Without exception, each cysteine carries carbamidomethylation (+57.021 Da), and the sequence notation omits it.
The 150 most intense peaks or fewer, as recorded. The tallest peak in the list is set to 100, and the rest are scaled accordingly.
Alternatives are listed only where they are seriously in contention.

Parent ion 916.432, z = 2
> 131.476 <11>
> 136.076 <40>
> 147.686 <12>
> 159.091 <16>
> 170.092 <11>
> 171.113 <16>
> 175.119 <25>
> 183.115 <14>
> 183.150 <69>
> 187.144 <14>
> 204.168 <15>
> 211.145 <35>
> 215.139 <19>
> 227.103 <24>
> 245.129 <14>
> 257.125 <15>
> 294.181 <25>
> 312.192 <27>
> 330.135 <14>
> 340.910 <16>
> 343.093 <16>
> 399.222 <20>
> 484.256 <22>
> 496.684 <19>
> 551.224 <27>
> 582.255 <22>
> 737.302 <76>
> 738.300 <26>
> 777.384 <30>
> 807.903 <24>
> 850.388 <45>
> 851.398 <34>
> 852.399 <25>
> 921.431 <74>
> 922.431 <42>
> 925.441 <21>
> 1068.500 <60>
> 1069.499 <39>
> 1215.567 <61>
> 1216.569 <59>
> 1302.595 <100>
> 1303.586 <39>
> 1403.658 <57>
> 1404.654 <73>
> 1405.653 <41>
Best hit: MSPLTSFFAIWSCER
Est. probability: 99%
Mods: only the fixed ones
Matched intensity: 73%
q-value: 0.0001
Precursor neutral mass: 1830.849 Da
What each peak is: 175.119 [y1 +R] | 551.224 [y4 +SCE] | 737.302 [y5 +W] | 850.388 [y6 +I] | 921.431 [y7 +A] | 1068.500 [y8 +F] | 1215.567 [y9 +F] | 1302.595 [y10 +S] | 1403.658 [y11 +T] | 183.150 [int PL-CO] | 187.144 [int LT-CO] | 211.145 [int PL] | 215.139 [int LT] | 294.181 [int PLT-H2O] | 312.192 [int PLT] | 399.222 [int SPLT] | 159.091 [imm. W] | 738.300 [y5 isotope] | 851.398 [y6 isotope] | 852.399 [y6 2nd isotope] | 922.431 [y7 isotope] | 1069.499 [y8 isotope] | 1216.569 [y9 isotope] | 1404.654 [y11 isotope] | 1405.653 [y11 2nd isotope]

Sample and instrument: Digestion: trypsin. The technique used to fragment the peptides was HCD.